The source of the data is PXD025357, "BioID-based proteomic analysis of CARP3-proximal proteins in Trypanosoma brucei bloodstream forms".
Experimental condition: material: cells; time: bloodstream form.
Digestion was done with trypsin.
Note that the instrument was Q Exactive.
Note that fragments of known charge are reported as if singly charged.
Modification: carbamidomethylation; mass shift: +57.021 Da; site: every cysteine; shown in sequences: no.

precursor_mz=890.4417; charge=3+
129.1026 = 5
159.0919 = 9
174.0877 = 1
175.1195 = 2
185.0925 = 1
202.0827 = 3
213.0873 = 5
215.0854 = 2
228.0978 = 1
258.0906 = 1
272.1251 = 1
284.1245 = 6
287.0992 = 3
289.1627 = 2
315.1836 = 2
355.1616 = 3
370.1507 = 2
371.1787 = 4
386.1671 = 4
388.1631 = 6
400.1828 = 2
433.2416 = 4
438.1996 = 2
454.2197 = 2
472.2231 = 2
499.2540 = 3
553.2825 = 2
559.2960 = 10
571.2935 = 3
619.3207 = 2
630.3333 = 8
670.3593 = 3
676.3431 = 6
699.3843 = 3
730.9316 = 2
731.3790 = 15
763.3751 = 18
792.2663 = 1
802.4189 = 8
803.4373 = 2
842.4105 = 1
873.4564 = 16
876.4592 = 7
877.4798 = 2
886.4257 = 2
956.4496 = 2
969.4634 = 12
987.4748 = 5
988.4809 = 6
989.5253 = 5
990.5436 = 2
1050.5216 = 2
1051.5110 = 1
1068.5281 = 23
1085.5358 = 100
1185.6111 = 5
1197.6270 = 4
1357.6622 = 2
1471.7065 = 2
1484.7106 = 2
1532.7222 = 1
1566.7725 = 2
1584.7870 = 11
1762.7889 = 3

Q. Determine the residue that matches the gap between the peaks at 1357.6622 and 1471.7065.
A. That is a gap of 114.0443, so it matches asparagine (N) (residue mass 114.0429).

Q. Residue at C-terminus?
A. That is arginine (R).

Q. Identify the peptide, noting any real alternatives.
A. NSWKPCLTVVGDNLPDAATAGNVNR
Chance of being right: 99%

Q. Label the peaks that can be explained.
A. 159.0919 -> immonium W, 174.0877 -> a2, 175.1195 -> y1, 185.0925 -> int. PD-CO, 202.0827 -> b2, 213.0873 -> int. PD, 258.0906 -> int. PC, 272.1251 -> int. VGD, 284.1245 -> int. PDA, 287.0992 -> int. GDN, 289.1627 -> y2, 315.1836 -> int. WK, 355.1616 -> int. PDAA, 370.1507 -> b3-H2O, 371.1787 -> int. PCL, 386.1671 -> int. VGDN, 388.1631 -> b3, 400.1828 -> int. GDNL, 472.2231 -> int. PCLT, 559.2960 -> y5, 571.2935 -> int. PCLTV, 630.3333 -> y6, 670.3593 -> int. PCLTVV, 731.3790 -> y7, 802.4189 -> y8, 873.4564 -> y9, 886.4257 -> b7, 969.4634 -> b8-H2O, 987.4748 -> b8, 988.4809 -> y10, 1068.5281 -> b9-H2O, 1085.5358 -> y11, 1185.6111 -> b10, 1357.6622 -> b12, 1471.7065 -> b13, 1484.7106 -> y15, 1566.7725 -> b14-H2O, 1584.7870 -> b14

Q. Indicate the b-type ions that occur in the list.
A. b2, b3, b7, b8, b10, b12, b13 and b14.

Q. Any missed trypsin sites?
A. No missed sites.

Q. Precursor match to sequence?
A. The calculated value is m/z 890.4415, and the resulting error is +0.2 ppm.